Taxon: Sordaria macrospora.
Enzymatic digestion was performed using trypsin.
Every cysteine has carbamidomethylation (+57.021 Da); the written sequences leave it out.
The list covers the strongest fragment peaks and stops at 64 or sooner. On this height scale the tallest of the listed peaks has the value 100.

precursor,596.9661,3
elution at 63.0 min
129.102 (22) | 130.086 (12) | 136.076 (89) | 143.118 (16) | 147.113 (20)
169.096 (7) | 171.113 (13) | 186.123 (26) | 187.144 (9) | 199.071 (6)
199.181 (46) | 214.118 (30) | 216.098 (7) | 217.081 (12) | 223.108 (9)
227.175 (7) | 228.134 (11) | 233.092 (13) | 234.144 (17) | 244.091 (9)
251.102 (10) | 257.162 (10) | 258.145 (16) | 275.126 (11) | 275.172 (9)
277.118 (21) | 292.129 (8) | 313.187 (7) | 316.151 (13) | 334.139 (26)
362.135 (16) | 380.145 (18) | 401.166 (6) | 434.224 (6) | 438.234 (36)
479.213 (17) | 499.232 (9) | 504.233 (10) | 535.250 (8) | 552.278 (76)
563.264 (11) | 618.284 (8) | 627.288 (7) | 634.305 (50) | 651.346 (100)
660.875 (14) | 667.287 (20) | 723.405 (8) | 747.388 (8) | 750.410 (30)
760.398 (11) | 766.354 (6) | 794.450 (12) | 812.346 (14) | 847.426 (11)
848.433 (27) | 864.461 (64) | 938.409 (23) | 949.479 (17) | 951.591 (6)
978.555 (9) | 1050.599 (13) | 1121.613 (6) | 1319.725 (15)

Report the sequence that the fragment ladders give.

Precursor m/z = 596.9661, charge = 3+, neutral mass = 1787.876 Da.

From a start of water plus a proton (19.018), the y ions read from the C-terminal end:
y1 147.113: +128.095 = K
y2 275.172: +128.059 = Q
y3 438.234: +163.062 = Y
y4 552.278: +114.044 = N
y5 651.346: +99.068 = V
y6 750.410: +99.064 = V
y7 864.461: +114.051 = N
From the last y ion to the intact peptide (MH+): 924.42 = an unread stretch

b series, read from the N-terminus, starting from a proton (1.007):
b2 251.102: +250.095 = a gap (could be S + Y, in either order)
b3 380.145: +129.043 = E
b4 479.213: +99.068 = V
b? 812.346: +333.133 = a gap (could be F + W, or M(+15.99) + W, in either order)

From b 812.346, y 864.461 and the neutral mass: 113.08 = L/I

The steps fix [250.095 Da]EV[333.133 Da]LNVVNYQK, where a mass stands for residues that they leave open. Leu and Ile weigh the same, so both are written L.

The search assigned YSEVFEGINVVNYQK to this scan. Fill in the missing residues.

YS accounts for the 250.095 gap (calc. 250.095).
FEG accounts for the 333.133 gap (calc. 333.132).
The peptide's calculated mass is 1787.873 Da.

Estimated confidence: 99%
Peak identities: y1+ = 147.113, y2+ = 275.172, y3+ = 438.234, y4+ = 552.278, y5+ = 651.346, y6+ = 750.410, y7+ = 864.461, b2+ = 251.102, b3+ = 380.145, b4+ = 479.213, b7+ = 812.346, y1-H2O+ = 129.102, y1-NH3+ = 130.086, y2-H2O+ = 257.162, y2-NH3+ = 258.145, y4-NH3+ = 535.250, y7-NH3+ = 847.426, b2-H2O+ = 233.092, b3-H2O+ = 362.135, a2+ = 223.108, int(GI-CO) = 143.118, int(GI) = 171.113, int(NV-CO) = 186.123, int(SE-H2O) = 199.071, int(NV) = 214.118, int(SE) = 217.081, int(IN) = 228.134, int(FE) = 277.118, int(YQ) = 292.129, int(NVV) = 313.187, int(SEV) = 316.151, int(FEG) = 334.139, Y immonium = 136.076